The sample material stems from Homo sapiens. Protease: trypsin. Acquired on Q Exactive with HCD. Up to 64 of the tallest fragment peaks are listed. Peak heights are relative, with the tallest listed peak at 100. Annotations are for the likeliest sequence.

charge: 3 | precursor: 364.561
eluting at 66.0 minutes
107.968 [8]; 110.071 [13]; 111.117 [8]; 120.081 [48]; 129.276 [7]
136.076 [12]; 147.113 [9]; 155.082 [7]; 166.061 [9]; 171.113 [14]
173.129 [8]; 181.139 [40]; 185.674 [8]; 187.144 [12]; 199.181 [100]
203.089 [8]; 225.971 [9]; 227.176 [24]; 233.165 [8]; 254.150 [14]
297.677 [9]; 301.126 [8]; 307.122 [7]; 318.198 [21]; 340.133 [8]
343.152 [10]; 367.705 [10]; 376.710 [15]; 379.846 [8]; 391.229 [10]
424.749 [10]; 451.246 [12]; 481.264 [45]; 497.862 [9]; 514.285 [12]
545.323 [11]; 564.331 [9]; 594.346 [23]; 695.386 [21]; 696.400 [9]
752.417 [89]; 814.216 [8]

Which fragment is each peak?
181.139 = y(1)+; 318.198 = y(2)+; 481.264 = y(3)+; 594.346 = y(4)+; 297.677 = y(4)++; 695.386 = y(5)+; 752.417 = y(6)+; 376.710 = y(6)++; 227.176 = b(2)+; 367.705 = y(6)-H2O++; 199.181 = a(2)+; 171.113 = int IG; 110.071 = imm. H; 136.076 = imm. Y

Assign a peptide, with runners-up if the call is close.
LLIGTLYHR[+6.0201]
Certainty: very high
Could also be: none

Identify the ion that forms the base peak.
It is a(2)+ at m/z 199.181: the first 2 residues (LL), charge 1+, minus CO.